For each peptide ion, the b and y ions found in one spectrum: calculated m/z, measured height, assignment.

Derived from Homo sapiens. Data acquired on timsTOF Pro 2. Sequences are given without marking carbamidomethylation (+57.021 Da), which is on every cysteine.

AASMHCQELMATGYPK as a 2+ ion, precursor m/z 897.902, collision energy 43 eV
230.114	56	b3
407.229	10	y3
464.250	49	y4
498.213	100	b5
565.298	27	y5
658.244	40	b6
767.376	10	y7
786.302	11	b7
880.460	33	y8
915.345	57	b8
1009.502	28	y9
1028.429	38	b9
1159.469	37	b10
1297.592	12	y11
1331.554	12	b12
1551.639	20	b14

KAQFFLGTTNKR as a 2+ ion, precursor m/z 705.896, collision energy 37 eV
175.119	61	y1
303.214	10	y2
328.198	25	b3
475.266	55	b4
518.305	23	y4
619.352	38	y5
622.335	75	b5
676.374	62	y6
735.419	14	b6
789.458	100	y7
792.440	25	b7
936.526	72	y8
1083.595	35	y9
1108.579	44	b10
1211.653	11	y10
1236.674	21	b11
1282.690	56	y11

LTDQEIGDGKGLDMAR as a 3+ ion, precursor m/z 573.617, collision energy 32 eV
377.197	58	y3
492.223	48	y4
566.793	59	y11^2+
605.308	53	y5
614.314	10	b12^2+
662.329	100	y6
737.348	10	b14^2+
752.857	55	y14^2+
847.445	59	y8
962.472	11	y9
1019.494	24	y10

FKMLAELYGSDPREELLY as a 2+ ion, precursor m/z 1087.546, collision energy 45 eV
182.081	77	y1
407.211	32	b3
520.295	35	b4
591.332	53	b5
720.375	58	b6
833.459	74	b7
919.488	100	y7
1053.544	15	b9
1121.547	70	y9
1178.569	30	y10
1255.603	59	b11
1341.632	20	y11
1583.759	65	y13

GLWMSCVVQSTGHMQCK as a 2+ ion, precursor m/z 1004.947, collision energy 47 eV
307.143	12	y2
357.192	100	b3
435.202	29	y3
566.242	17	y4
575.265	25	b5
703.301	30	y5
735.295	58	b6
760.323	8	y6
834.364	31	b7
933.432	9	b8
948.403	30	y8
1061.491	8	b9
1076.461	18	y9
1175.530	20	y10
1274.598	8	y11
1434.629	9	y12
1521.661	26	y13

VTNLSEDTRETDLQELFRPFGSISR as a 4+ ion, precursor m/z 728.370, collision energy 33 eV
315.166	31	b3
382.208	83	y7^2+
428.250	100	b4
460.259	25	y8^2+
515.282	51	b5
519.289	22	y5
590.335	49	y10^2+
644.325	11	b6
654.857	10	y11^2+
666.357	51	y6
681.313	23	b12^2+
718.886	10	y12^2+
763.410	66	y7
775.428	76	y13^2+
832.941	24	y14^2+
1242.112	51	y21^2+

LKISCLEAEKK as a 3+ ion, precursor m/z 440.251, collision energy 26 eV
275.208	78	y2
404.250	100	y3
442.302	32	b4
475.287	33	y4
482.742	71	y8^2+
602.333	53	b5
604.330	20	y5
715.417	33	b6
717.414	14	y6
877.445	42	y7
964.477	74	y8
1077.561	28	y9

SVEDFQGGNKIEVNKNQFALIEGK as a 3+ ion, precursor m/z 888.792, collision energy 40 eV
316.150	32	b3
333.177	37	y3
431.177	35	b4
446.261	15	y4
510.280	43	y9^2+
559.345	58	y5
574.327	56	y10^2+
578.246	78	b5
630.382	82	y6
631.349	37	y11^2+
652.810	78	b12^2+
680.883	33	y12^2+
702.344	25	b13^2+
706.304	99	b6
745.404	14	y13^2+
763.326	32	b7
777.451	27	y7
801.946	52	y14^2+
880.434	73	b16^2+
905.509	73	y8
934.390	33	b9
944.463	86	b17^2+
980.037	16	y18^2+
1019.552	59	y9
1044.066	100	y19^2+
1053.516	47	b19^2+
1062.485	16	b10
1110.058	73	b20^2+
1117.600	53	y20^2+
1147.647	63	y10
1166.600	14	b21^2+
1175.114	65	y21^2+
1175.569	14	b11
1231.122	57	b22^2+
1239.635	68	y22^2+
1259.632	34	b23^2+
1261.690	15	y11
1304.612	14	b12
1360.758	43	y12
1403.680	53	b13
1517.723	28	b14
1602.885	13	y14

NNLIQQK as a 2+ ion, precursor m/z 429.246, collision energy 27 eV
229.093	81	b2
275.171	47	y2
342.177	31	b3
403.230	35	y3
516.314	77	y4
629.398	100	y5
743.441	37	y6

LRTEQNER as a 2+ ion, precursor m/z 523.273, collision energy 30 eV
418.204	61	y3
500.283	21	b4
546.263	86	y4
628.341	45	b5
675.306	95	y5
742.384	100	b6
776.353	89	y6

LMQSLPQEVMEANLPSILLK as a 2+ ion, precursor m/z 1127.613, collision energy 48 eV
373.190	90	b3
460.222	58	b4
573.307	100	b5
670.359	11	b6
670.450	37	y6
897.577	45	y8
927.460	12	b8
968.614	43	y9
1026.529	10	b9
1097.656	24	y10
1157.569	11	b10
1228.697	26	y11
1357.649	21	b12
1456.808	11	y13
1584.776	11	b14
1681.919	11	y15

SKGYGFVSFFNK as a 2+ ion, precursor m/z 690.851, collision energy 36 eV
216.134	32	b2
261.156	32	y2
273.156	11	b3
408.224	22	y3
436.219	43	b4
555.293	14	y4
640.309	35	b6
642.325	28	y5
739.377	66	b7
741.393	10	y6
826.409	100	b8
945.483	75	y8
1108.546	24	y9
1165.568	41	y10

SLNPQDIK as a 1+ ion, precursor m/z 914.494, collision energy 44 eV
375.224	38	y3
412.219	14	b4
503.282	52	y4
540.278	71	b5
655.305	100	b6
768.389	75	b7

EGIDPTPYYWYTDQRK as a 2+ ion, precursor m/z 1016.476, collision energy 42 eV
415.182	23	b4
431.272	10	y3
512.235	100	b5
546.299	42	y4
613.283	46	b6
647.347	52	y5
710.336	45	b7
810.410	55	y6
996.490	11	y7
1159.553	10	y8
1222.542	21	b10
1322.616	12	y9
1419.669	11	y10
1601.679	10	b13
1617.770	36	y12